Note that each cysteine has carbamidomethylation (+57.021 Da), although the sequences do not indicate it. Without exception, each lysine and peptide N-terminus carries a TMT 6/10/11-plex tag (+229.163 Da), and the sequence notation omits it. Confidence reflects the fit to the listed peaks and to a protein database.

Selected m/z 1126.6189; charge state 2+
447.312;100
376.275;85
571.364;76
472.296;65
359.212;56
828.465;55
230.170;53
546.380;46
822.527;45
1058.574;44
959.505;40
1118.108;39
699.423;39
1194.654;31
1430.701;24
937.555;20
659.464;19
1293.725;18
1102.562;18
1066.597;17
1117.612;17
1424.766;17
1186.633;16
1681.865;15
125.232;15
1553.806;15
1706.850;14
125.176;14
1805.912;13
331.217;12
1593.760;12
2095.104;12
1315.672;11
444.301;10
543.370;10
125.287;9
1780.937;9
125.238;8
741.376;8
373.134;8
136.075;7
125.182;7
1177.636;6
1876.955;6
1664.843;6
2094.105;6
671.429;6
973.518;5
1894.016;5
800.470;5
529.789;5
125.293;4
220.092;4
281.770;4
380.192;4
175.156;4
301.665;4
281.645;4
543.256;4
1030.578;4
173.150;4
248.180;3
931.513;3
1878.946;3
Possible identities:
1. ELVQEMVQEDYLVAK - firm
Molecular formula: C95[13C]8H168N20[15N]2O31S
Calculated monoisotopic mass: 2251.2176 Da
Bond coverage: 14 of 14
From protein: GDP-mannose 4,6-dehydratase (gmd, A0A6P1ZKI0)
Peak assignments:
immonium Y: 136.08
cleaved tag: 230.17
a1: 331.22
b1: 359.21
QED internal: 373.13
y1: 376.28
a2: 444.30
y2: 447.31
b2: 472.30
a3: 543.37
y3: 546.38
b3: 571.36
y4: 659.46
a4: 671.43
b4: 699.42
a5: 800.47
y5: 822.53
b5: 828.47
a6: 931.51
y6: 937.56
b6: 959.51
a7: 1030.58
b7: 1058.57
y7: 1066.60
p-H2O 2+: 1117.61
p-NH3 2+: 1118.11
y8-NH3: 1177.64
b8: 1186.63
y8: 1194.65
y9: 1293.73
b9: 1315.67
y10: 1424.77
b10: 1430.70
y11: 1553.81
b11: 1593.76
y12-NH3: 1664.84
y12: 1681.87
b12: 1706.85
y13: 1780.94
b13: 1805.91
b14: 1876.96
y14: 1894.02

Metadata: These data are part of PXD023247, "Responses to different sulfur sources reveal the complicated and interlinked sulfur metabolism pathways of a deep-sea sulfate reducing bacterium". The biological material was derived from Oceanidesulfovibrio marinus. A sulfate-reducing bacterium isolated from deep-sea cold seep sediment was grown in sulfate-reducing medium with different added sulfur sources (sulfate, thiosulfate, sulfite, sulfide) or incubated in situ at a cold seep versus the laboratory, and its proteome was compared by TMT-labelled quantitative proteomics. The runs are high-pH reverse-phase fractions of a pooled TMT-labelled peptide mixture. Conditions of this sample: run type: fraction series; strain: CS1; material: cells. The enzyme used for digestion was trypsin. Fragmentation was carried out by HCD, with Q Exactive Plus as the instrument.